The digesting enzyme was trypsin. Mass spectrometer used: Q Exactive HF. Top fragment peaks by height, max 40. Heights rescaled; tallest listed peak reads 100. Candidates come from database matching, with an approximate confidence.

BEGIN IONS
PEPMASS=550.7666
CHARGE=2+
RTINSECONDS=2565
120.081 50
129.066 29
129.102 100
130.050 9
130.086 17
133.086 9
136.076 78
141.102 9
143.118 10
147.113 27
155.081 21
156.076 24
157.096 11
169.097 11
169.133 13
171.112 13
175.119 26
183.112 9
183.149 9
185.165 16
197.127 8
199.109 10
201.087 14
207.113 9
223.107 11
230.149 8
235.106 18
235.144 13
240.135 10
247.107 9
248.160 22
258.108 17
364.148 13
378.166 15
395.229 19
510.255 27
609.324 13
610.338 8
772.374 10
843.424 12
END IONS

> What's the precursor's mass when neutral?
1099.519 Da, calculated as (m/z − 1.00728) × 2.

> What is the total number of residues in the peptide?
Length: 10 residues.

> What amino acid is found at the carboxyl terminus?
Lysine (K)

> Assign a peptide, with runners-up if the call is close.
GAEAYVDFTK
Assignment confidence: high

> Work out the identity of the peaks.
120.081 [Imm-F], 129.066 [b2], 129.102 [y1-18], 130.086 [y1-17], 136.076 [Imm-Y], 147.113 [y1], 201.087 [internal AE], 207.113 [internal AY-28], 230.149 [y2-18], 235.106 [internal AY], 248.160 [y2], 258.108 [b3], 364.148 [internal EAY], 378.166 [internal YVD], 395.229 [y3], 510.255 [y4], 609.324 [y5], 843.424 [y7]

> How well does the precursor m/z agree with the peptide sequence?
Compared with the calculated m/z (550.7666), the error amounts to +0.1 ppm.

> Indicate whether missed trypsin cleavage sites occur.
The peptide contains none.

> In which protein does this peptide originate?
alcohol dehydrogenase (Aud_009648, A0A8E0R290, Aspergillus udagawae), residues 218 to 227 (other genes whose proteins hold it: 4).